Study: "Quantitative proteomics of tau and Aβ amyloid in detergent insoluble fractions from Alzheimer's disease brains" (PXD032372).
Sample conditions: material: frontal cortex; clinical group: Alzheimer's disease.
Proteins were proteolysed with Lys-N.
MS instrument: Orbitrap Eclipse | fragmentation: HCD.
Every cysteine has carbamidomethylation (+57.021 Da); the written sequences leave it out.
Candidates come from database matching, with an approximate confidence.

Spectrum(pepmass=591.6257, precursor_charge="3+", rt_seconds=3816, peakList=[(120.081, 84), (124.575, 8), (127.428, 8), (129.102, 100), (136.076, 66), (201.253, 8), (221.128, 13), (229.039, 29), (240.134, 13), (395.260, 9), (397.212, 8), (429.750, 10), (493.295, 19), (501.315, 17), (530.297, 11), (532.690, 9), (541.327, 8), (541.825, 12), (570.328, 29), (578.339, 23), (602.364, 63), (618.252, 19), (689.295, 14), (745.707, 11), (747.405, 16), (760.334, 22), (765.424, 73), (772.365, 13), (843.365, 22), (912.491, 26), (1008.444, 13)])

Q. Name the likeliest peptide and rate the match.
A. KEMNDAATFYTNRVL (firm)

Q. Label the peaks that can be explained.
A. imm. F (120.081); imm. Y (136.076); b2-H2O+ (240.134); y4+ (501.315); y5+ (602.364); b5+ (618.252); b6+ (689.295); y6-H2O+ (747.405); b7+ (760.334); y6+ (765.424); b8-H2O+ (843.365); y7+ (912.491); b9+ (1008.444)